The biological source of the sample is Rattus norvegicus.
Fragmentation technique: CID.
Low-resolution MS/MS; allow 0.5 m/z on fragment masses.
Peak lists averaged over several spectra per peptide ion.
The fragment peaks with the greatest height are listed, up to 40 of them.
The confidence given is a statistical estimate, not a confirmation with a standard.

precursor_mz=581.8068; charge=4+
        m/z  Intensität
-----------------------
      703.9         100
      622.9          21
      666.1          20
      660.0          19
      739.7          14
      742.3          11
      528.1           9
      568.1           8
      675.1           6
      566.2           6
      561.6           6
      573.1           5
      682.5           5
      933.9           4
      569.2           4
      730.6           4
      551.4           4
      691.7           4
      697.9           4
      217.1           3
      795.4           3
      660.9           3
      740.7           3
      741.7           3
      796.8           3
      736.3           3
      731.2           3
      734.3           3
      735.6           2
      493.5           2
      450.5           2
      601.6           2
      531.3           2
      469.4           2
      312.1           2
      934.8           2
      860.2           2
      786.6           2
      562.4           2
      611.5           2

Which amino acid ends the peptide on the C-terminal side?
That is lysine (K).

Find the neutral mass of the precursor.
It is 2323.198 Da, since (m/z − 1.00728) × 4 gives that value.

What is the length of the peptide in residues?
19 residues in total.

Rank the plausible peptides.
TDLEM[Oxidation]QIENLKEELAYLKK
Probability: 99%

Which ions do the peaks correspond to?
y4: 551.4
y6: 735.6
y9^2: 561.6
y11^2: 675.1
y12^2: 739.7
y15^3: 622.9
b2: 217.1
b6: 734.3
b13^2: 795.4

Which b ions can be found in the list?
b2, b6 and b13.

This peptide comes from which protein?
Keratin, type I cytoskeletal 19 (Krt19, Q63279), residues 201 to 219.

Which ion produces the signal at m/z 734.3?
Peak at m/z 734.3, assigned b6: the first 6 residues (TDLEMQ), charge 1+.

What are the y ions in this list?
y4, y6, y9, y11, y12 and y15.